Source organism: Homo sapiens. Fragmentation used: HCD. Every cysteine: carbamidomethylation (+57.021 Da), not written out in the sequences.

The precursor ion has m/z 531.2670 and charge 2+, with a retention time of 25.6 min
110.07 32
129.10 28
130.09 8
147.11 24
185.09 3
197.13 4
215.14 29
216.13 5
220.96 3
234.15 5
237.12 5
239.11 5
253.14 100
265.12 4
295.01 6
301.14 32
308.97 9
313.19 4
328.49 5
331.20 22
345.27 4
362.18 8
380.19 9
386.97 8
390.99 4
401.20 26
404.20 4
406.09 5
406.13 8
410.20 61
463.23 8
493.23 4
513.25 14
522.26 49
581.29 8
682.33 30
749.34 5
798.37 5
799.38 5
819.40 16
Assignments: 147.11 y1 | 234.15 y2 | 331.20 y3 | 581.29 y5 | 682.33 y6 | 819.40 y7 | 410.20 y7++ | 380.19 b3 | 129.10 y1-H2O | 130.09 y1-NH3 | 216.13 y2-H2O | 313.19 y3-H2O | 401.20 y4-NH3 | 362.18 b3-H2O | 463.23 b4-H2O | 215.14 a2 | 522.26 p-H2O++ | 185.09 internal SP | 239.11 internal HT | 110.07 imm. H
Peptide: EIHTYSPSK (99%)
PTMs: none
Chemical formula: C47H72N12O16
Precursor mass error: +0.5 ppm
Organism: Homo sapiens
Observed mass: 1060.519 Da
Residues whose order the peaks leave open: E1-I2, Y5-S6